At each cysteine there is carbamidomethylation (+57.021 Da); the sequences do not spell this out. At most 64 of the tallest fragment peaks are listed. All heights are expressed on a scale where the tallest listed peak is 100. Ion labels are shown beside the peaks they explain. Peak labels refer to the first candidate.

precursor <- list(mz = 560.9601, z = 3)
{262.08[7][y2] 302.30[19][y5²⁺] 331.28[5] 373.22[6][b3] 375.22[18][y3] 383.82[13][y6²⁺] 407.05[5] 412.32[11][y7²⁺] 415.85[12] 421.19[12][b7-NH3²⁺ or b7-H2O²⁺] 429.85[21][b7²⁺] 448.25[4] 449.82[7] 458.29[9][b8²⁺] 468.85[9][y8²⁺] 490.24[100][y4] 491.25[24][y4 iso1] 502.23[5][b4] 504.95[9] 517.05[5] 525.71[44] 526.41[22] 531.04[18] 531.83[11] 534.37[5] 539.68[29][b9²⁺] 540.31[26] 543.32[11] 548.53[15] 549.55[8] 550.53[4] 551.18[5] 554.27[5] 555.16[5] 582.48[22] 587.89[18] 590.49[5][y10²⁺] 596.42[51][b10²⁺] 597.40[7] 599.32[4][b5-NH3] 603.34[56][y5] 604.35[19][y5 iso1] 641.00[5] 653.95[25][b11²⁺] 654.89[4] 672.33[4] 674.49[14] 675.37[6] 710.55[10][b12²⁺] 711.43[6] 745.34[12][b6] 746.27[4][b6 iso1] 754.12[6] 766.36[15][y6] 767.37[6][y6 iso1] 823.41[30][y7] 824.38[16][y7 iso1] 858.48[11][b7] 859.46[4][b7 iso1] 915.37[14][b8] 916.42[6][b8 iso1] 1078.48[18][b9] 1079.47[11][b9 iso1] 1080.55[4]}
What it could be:
1. MKIENELGYIDISR (99%)
Modifications: none; Molecular formula: C73H121N19O24S; Protein: Alkaline-shock protein (B2M23_10070, A0AAC9W3B1); Position in protein: 1-14

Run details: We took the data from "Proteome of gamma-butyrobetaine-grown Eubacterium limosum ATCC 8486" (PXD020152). Derived from Eubacterium limosum. Experimental condition: strain: ATCC 8486; genome: CP019962.1; material: cells; treatment: gamma-butyrobetaine as growth substrate; dose: 50 mM; medium: defined anaerobic low salt medium. Proteolysis was carried out with trypsin. These spectra were measured on Orbitrap Fusion. Fragment tolerance: 0.5 m/z.